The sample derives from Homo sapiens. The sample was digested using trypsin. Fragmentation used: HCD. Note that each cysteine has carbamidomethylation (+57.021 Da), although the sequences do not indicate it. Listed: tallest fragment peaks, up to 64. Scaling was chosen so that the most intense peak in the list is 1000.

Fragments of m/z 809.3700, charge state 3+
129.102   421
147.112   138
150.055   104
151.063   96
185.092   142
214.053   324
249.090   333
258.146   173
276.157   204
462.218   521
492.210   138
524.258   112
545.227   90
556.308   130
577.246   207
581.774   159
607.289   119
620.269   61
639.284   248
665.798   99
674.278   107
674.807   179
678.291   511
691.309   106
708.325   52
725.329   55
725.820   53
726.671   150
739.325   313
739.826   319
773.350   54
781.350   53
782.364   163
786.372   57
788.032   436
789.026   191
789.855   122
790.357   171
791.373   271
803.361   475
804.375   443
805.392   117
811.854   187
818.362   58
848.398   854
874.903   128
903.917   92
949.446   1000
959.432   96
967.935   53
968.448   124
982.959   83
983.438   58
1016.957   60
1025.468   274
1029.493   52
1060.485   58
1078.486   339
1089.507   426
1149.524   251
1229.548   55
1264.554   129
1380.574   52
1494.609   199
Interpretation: TM[Oxidation]KDQALKDDDAETGLTDGEEK
ID confidence: confident
Modified residues: oxidation on M2
Chemical formula: C97H160N26O44S
Protein match: Synaptotagmin-1 (SYT1, P21579)
Position in protein: 113-134
Observed mass: 2425.088 Da
Identified fragments: 147.112 is y1+, 276.157 is y2+, 462.218 is y4+, 577.246 is y5+, 678.291 is y6+, 791.373 is y7+, 848.398 is y8+, 949.446 is y9+, 1078.486 is y10+, 1149.524 is y11+, 1264.554 is y12+, 1494.609 is y14+, 811.854 is y15++, 903.917 is y17++, 967.935 is y18++, 1025.468 is y19++, 1089.507 is y20++, 726.671 is y20+++, 249.090 is b2+, 492.210 is b4+, 620.269 is b5+, 691.309 is b6+, 524.258 is b9++, 581.774 is b10++, 639.284 is b11++, 674.807 is b12++, 739.325 is b13++, 789.855 is b14++, 818.362 is b15++, 874.903 is b16++, 129.102 is y1-H2O+, 258.146 is y2-H2O+, 1060.485 is y10-H2O+, 959.432 is y18-NH3++, 1016.957 is y19-NH3++, 185.092 is b2-CH4SO+, 674.278 is b6-NH3+, 786.372 is b7-H2O+, 1029.493 is b9-H2O+, 665.798 is b12-H2O++, 788.032 is p-CH4SO+++, 803.361 is p-H2O+++, 739.826 is b13++ iso1, 790.357 is b14++ iso1